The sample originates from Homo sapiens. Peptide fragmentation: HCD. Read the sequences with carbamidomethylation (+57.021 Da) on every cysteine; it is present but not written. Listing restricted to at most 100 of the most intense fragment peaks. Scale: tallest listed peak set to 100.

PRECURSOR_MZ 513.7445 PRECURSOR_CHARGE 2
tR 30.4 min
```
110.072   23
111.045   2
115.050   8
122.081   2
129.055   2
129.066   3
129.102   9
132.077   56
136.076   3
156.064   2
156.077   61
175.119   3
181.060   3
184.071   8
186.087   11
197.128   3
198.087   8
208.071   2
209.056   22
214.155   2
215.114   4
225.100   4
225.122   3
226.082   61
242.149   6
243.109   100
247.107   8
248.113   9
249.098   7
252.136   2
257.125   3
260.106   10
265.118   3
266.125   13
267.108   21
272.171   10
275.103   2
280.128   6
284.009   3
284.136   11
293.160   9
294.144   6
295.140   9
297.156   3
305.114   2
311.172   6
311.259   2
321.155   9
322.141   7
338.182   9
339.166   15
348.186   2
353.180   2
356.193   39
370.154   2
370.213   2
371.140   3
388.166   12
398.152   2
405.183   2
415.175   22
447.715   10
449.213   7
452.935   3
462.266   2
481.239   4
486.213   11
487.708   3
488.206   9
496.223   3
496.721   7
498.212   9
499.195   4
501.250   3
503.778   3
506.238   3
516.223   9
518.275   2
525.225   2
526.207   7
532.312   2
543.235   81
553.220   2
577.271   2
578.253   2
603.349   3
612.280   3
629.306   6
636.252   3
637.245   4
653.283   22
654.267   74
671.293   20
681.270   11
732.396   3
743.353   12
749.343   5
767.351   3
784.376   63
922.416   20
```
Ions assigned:
ion	m/z
b2+	243.11
y5+	543.24
y6-NH3+	654.27
y7+	784.38
b2-NH3+	226.08
y1+	156.08
b3+	356.19
Imm-H	110.07
y3+	415.18
y2-NH3+	267.11
y6+	671.29
b3-NH3+	339.17
y2-H2O+	266.13
int. QGAM	388.17
b7+	743.35
int. QG	186.09
y2+	284.14
y4+	486.21
int. MQ	260.11
b3-H2O+	338.18
y5-NH3+	526.21
int. QL	242.15
b2-H2O+	225.10
a2+	215.11
y7-NH3+	767.35
int. QGA	257.13
int. GA	129.07
int. QL-CO	214.16
y3-NH3+	398.15
Putative peptide: NQLQGAMQH, 99%
Chemical formula: C41H67N15O14S
Calculated monoisotopic mass: 1025.4713 Da
Matched intensity: 62%
Species: Homo sapiens